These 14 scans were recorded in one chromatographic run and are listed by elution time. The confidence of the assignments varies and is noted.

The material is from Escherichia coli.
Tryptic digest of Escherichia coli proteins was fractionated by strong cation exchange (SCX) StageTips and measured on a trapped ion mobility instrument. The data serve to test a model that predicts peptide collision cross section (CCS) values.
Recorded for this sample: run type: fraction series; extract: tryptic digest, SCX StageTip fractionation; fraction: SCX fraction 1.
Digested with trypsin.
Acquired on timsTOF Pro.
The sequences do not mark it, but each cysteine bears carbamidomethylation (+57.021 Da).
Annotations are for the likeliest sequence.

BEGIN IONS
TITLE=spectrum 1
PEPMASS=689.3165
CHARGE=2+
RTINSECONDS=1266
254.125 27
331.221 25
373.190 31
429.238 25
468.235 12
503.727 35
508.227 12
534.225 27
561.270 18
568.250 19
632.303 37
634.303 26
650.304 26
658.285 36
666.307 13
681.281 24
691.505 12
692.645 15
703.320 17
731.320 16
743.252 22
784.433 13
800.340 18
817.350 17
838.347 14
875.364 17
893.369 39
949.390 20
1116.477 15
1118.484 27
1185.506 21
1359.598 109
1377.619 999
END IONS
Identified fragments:
y2: 331.22
y4: 561.27
b7: 817.35
y5-H2O: 658.29
y7-NH3: 875.36
y9-H2O: 1116.48
b7-NH3: 800.34
b10-H2O: 1185.51
parent: 1377.62
Best match: DKEISEDDDRR
How sure: 60%
Runners-up: none in contention
Observed mass: 1376.618 Da

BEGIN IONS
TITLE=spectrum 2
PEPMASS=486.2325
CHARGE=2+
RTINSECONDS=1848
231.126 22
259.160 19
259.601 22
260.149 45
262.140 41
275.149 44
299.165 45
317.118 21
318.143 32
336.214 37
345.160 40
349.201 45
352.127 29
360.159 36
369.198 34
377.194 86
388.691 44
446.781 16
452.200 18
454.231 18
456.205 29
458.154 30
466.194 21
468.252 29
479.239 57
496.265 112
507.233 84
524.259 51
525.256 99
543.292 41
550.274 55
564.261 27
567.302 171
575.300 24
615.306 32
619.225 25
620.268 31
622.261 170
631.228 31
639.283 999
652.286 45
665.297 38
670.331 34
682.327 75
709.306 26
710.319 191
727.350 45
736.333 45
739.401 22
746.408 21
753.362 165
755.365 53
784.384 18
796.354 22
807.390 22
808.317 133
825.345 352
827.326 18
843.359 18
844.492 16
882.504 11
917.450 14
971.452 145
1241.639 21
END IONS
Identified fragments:
y2: 262.14
y6: 652.29
b3: 377.19
b4: 524.26
b5: 639.28
b6: 710.32
b7: 825.35
b3-NH3: 360.16
b4-NH3: 507.23
b5-NH3: 622.26
b7-NH3: 808.32
a3: 349.20
a4: 496.27
a6: 682.33
parent: 971.45
Best match: RYGFDADK
How sure: 99%
Runners-up: none in contention
Source protein: Mannitol-1-phosphate 5-dehydrogenase (mtlD, Q8XDG9)
Location: 262-269
Observed mass: 970.450 Da

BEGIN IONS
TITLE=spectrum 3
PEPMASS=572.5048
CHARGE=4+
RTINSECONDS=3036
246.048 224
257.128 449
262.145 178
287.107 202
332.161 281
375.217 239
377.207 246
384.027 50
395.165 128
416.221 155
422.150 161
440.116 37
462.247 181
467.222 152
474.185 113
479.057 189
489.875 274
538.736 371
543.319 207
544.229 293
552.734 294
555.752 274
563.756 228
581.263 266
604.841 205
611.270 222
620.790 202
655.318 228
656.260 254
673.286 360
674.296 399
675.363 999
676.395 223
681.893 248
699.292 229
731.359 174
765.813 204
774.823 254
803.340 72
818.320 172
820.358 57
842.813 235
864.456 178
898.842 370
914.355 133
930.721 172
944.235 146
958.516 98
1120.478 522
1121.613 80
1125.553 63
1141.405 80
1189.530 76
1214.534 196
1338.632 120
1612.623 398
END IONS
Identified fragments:
y3: 375.22
y6: 675.36
y12³⁺: 489.88
b6: 673.29
b7: 820.36
b9: 1120.48
b13: 1612.62
b6-NH3: 656.26
b7-NH3: 803.34
b15-NH3²⁺: 898.84
Best match: TREGNDFYHEM[Oxidation]TDSNVIDK
How sure: 90%
Runners-up: none in contention
Source protein: ATP synthase subunit beta (atpD, P0ABB6)
Location: 184-202
Observed mass: 2285.990 Da

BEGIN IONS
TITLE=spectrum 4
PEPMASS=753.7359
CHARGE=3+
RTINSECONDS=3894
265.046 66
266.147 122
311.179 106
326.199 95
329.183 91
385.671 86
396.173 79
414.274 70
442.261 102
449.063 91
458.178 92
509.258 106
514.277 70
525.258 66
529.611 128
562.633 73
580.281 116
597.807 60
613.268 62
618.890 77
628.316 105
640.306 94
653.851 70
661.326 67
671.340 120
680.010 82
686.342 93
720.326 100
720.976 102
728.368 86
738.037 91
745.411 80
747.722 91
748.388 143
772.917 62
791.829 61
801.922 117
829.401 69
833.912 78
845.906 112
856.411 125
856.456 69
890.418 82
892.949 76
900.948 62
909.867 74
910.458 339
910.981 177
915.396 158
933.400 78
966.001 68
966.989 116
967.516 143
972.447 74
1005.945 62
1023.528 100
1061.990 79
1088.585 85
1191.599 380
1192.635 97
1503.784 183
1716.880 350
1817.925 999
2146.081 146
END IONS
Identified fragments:
y16: 1716.88
y17: 1817.93
y18²⁺: 966.00
b3: 329.18
b4: 442.26
y17-NH3²⁺: 900.95
parent-H2O³⁺: 747.72
Best match: QLSLTGHYAGVTAGQLWTLSR
How sure: 40%
Runners-up: NVIAILNHM[Oxidation]GVYFKEEPIR, 5%
The evidence is split between these peptides.
Observed mass: 2258.186 Da

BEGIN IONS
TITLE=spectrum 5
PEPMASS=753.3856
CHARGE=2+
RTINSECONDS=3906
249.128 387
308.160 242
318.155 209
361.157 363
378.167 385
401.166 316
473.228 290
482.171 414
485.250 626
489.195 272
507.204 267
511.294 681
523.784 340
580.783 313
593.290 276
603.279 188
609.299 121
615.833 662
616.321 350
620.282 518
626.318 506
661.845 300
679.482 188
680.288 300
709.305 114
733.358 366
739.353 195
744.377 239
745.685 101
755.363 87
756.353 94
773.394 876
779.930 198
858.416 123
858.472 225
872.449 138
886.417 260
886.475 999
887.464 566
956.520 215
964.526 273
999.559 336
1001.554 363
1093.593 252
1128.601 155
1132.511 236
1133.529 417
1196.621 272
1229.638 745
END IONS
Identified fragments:
y4: 511.29
y5: 626.32
y6: 773.39
y7: 886.48
y8: 999.56
y9: 1128.60
y10: 1229.64
b3: 378.17
b4: 507.20
b5: 620.28
b6: 733.36
b9: 1132.51
y5-NH3: 609.30
y6-H2O: 755.36
y6-NH3: 756.35
b4-H2O: 489.20
a2: 249.13
parent-H2O²⁺: 744.38
Best match: FETEIIFDHINK
How sure: 99%
Runners-up: none in contention
Source protein: Thioredoxin reductase (trxB, P0A9P5)
Location: 76-87
Observed mass: 1504.757 Da

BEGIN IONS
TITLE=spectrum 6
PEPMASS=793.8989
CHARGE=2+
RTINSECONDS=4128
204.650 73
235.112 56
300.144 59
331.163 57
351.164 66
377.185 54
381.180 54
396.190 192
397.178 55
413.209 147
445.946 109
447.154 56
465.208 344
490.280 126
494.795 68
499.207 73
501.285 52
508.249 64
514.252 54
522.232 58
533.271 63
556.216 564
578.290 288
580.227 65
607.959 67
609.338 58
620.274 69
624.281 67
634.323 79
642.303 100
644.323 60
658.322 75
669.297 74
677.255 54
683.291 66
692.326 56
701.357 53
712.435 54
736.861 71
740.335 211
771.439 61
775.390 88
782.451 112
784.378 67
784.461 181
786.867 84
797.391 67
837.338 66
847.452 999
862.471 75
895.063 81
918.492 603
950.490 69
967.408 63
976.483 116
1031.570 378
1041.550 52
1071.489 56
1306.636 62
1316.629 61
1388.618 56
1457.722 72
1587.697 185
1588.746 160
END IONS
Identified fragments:
y4: 490.28
y7: 847.45
y8: 918.49
y9: 1031.57
b4: 396.19
b5: 556.22
b6: 669.30
b7: 740.34
y11-H2O²⁺: 644.32
y13-H2O: 1457.72
b9-NH3: 967.41
Best match: [Gln->pyro-Glu]-QAVNCLAPM[Oxidation]ITLEK
How sure: 90%
Runners-up: none in contention
Source protein: Transcription antitermination protein RfaH (rfaH, P0AFW1)
Location: 24-37
Observed mass: 1585.783 Da

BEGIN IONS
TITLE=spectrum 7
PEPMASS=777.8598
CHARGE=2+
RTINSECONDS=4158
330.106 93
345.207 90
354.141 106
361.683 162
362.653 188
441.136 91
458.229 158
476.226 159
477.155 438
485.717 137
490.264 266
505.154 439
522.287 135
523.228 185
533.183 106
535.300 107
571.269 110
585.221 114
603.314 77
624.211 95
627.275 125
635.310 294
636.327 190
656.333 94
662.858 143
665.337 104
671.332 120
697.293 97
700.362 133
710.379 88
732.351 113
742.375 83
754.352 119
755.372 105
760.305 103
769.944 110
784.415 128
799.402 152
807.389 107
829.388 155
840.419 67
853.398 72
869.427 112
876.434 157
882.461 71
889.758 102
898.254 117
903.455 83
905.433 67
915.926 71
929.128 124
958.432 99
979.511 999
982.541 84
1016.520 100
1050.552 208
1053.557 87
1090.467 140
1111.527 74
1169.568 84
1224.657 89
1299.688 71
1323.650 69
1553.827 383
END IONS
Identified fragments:
y3: 345.21
y7: 882.46
y8: 979.51
y8²⁺: 490.26
y9: 1050.55
b4: 505.15
a4: 477.16
int(PNYFL): 635.31
Best match: [Gln->pyro-Glu]-QDDYAPNYFLPTK
How sure: 90%
Runners-up: none in contention
Source protein: Uncharacterized protein YjjU (yjjU, P39407)
Location: 141-153
Observed mass: 1553.705 Da

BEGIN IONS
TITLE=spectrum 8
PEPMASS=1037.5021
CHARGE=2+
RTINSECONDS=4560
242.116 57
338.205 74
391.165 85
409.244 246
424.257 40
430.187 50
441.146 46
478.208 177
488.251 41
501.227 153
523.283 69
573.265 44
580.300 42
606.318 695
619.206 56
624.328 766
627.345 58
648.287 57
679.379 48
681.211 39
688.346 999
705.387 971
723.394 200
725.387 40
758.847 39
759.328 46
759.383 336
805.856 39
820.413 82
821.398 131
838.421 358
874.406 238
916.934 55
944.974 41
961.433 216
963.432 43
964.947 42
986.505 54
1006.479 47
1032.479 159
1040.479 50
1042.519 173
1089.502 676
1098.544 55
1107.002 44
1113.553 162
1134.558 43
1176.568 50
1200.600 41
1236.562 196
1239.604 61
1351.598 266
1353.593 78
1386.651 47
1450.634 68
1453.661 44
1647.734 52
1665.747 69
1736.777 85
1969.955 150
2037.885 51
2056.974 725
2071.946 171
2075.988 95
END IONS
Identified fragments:
y4: 478.21
y6: 688.35
y7: 759.38
y8: 874.41
y9: 961.43
y10: 1032.48
y11: 1089.50
y12: 1236.56
y13: 1351.60
y14: 1450.63
y16: 1665.75
y17: 1736.78
b3: 338.21
b4: 409.24
b5: 523.28
b6: 624.33
b7: 723.39
b8: 838.42
b10: 1042.52
b11: 1113.55
b12: 1200.60
b14: 1386.65
y16-H2O: 1647.73
y18-NH3²⁺: 916.93
b6-H2O: 606.32
b7-H2O: 705.39
b8-H2O: 820.41
b8-NH3: 821.40
int(NTVD): 430.19
Best match: [Gln->pyro-Glu]-QIIANTVDFGASDAPLSDEK
How sure: 99%
Runners-up: none in contention
Source protein: Phosphate-binding protein PstS (pstS, P0AG82)
Location: 69-88
Observed mass: 2072.990 Da

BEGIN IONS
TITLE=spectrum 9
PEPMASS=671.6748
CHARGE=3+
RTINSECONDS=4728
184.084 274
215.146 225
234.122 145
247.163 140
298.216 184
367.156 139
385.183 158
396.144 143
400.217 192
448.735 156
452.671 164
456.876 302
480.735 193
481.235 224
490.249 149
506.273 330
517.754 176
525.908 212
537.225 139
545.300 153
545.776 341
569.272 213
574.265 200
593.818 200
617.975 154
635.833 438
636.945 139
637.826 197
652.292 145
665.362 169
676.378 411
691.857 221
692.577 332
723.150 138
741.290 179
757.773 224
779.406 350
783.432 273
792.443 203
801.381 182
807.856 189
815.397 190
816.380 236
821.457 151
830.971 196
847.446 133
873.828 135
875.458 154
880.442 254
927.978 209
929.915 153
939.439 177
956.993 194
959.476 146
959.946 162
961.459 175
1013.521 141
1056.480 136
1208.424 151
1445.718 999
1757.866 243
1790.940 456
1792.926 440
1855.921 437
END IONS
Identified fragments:
y4: 506.27
y6: 676.38
y8²⁺: 480.74
y13²⁺: 779.41
y15: 1757.87
y16²⁺: 927.98
y16-CH4SO: 1790.94
b4-H2O: 367.16
y8²⁺ M+1: 481.24
Best match: TGPEAILELEHM[Oxidation]GLPFSR
How sure: 90%
Runners-up: none in contention
Source protein: Succinate dehydrogenase flavoprotein subunit (sdhA, P0AC43)
Location: 91-108
Observed mass: 2012.003 Da

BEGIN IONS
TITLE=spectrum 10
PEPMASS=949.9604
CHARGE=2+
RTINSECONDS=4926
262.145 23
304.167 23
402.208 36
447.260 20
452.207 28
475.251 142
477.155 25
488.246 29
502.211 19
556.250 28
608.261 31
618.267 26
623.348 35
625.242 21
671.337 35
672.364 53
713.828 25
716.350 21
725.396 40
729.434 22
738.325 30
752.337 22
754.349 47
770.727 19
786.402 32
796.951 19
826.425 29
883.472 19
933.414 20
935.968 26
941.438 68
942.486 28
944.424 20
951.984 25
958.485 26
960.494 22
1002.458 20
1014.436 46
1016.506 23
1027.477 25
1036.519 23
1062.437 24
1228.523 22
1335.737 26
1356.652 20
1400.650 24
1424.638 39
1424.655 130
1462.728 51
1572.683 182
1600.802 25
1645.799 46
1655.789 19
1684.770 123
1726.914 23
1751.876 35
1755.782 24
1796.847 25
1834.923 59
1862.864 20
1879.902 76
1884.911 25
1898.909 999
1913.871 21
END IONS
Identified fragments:
y2: 262.15
y6: 738.33
y8: 1014.44
y10: 1228.52
y12: 1424.66
y14: 1684.77
b4: 475.25
b7: 786.40
a4: 447.26
parent-NH3²⁺: 941.44
parent: 1898.91
Best match: TIIM[Oxidation]PVDVFEM[Oxidation]ELSDK
How sure: 90%
Runners-up: none in contention
Source protein: Universal stress protein G (uspG, Q8XBT3)
Location: 4-19
Observed mass: 1897.906 Da

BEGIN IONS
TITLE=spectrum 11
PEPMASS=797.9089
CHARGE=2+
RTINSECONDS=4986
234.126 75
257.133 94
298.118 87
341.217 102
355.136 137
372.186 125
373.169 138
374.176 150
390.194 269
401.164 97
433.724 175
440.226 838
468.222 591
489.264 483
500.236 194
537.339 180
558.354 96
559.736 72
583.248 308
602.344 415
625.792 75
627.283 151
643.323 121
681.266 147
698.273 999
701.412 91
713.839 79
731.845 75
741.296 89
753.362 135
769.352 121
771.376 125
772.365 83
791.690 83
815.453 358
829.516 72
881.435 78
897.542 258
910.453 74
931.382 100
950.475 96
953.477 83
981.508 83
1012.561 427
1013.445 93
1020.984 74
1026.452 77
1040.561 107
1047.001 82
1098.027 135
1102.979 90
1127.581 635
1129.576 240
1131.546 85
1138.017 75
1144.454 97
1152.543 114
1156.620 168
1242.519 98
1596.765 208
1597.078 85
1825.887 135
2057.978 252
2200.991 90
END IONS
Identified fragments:
y3: 390.19
y4: 489.26
y5: 602.34
y6: 701.41
y8: 897.54
y9: 1012.56
y10: 1127.58
b2: 298.12
b3: 355.14
b4: 468.22
b5: 583.25
b6: 698.27
y3-H2O: 372.19
y3-NH3: 373.17
a4: 440.23
int(IVQ): 341.22
int(GIDD): 401.16
int(PVIVQ): 537.34
Best match: [Gln->pyro-Glu]-QWGIDDVPVIVQDK
How sure: 99%
Runners-up: none in contention
Source protein: Multicopper oxidase CueO (cueO, Q8X947)
Location: 175-188
Observed mass: 1593.803 Da

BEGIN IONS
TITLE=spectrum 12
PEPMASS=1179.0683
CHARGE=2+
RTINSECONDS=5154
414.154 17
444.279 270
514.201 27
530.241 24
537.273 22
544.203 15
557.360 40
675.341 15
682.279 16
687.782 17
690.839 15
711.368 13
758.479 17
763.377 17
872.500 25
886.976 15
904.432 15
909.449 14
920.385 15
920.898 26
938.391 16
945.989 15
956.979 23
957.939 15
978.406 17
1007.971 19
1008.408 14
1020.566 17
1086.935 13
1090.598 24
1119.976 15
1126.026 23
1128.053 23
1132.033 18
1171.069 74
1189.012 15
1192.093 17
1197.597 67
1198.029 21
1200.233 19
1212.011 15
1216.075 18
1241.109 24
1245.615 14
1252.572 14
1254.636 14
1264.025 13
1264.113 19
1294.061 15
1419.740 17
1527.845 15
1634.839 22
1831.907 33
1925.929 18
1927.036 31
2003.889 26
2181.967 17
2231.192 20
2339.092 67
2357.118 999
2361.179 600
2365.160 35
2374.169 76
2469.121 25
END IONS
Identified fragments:
y4: 444.28
y5: 557.36
y8: 872.50
y10: 1090.60
y13: 1419.74
b5: 530.24
b8: 938.39
b8-H2O: 920.39
parent: 2357.12
Best match: EIDATCTFSNQAFDSLIPSLK
How sure: 90%
Runners-up: none in contention
Source protein: Putative ABC transporter arginine-binding protein 2 (artI, P30859)
Location: 57-77
Observed mass: 2356.122 Da

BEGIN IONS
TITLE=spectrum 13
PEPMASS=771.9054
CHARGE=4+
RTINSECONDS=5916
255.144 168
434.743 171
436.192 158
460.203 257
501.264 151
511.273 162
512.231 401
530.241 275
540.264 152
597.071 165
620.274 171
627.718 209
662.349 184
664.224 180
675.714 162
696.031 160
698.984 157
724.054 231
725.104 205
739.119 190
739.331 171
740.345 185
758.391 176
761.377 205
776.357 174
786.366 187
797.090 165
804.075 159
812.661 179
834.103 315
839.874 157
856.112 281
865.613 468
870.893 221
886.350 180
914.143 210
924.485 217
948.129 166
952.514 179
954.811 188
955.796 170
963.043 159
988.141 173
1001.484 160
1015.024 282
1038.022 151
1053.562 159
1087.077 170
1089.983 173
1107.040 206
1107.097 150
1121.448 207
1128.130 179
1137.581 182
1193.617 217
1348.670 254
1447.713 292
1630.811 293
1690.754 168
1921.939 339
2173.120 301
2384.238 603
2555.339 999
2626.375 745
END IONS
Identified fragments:
y13: 1447.71
y24: 2555.34
y25: 2626.38
b5: 530.24
y6-NH3: 776.36
b5-H2O: 512.23
Best match: ETDIAGILTSTHTIALVGASDKPDRPSYR
How sure: 60%
Runners-up: none in contention
Observed mass: 3083.592 Da

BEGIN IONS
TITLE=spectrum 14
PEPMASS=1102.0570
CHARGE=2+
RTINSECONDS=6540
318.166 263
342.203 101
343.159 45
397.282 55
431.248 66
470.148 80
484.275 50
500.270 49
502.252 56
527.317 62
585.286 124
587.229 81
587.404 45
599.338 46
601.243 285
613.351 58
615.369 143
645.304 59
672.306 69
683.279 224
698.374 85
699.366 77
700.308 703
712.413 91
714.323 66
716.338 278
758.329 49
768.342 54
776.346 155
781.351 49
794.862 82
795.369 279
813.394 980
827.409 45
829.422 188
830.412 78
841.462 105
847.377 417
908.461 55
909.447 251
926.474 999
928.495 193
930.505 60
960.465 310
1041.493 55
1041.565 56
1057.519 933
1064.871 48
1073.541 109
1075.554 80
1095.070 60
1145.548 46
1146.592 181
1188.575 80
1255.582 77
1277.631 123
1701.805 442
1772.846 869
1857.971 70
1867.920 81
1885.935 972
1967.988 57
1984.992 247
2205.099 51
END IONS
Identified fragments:
y3: 318.17
y4: 431.25
y6: 615.37
y9: 930.51
y11: 1146.59
y12: 1277.63
b3: 343.16
b5: 601.24
b6: 700.31
b7: 813.39
b8: 926.47
b9: 1057.52
b15: 1701.81
b16: 1772.85
b17: 1885.94
b18: 1984.99
y5-H2O: 484.28
b6-NH3: 683.28
b7-H2O: 795.37
b8-H2O: 908.46
b8-NH3: 909.45
b11-H2O: 1255.58
b17-H2O: 1867.92
b18-NH3: 1967.99
int(EVL): 342.20
Best match: IDNEEVLIMSESDILAIVEA
How sure: 99%
Runners-up: none in contention
Source protein: Co-chaperonin GroES (groES, P0A6G1)
Location: 78-97
Observed mass: 2202.099 Da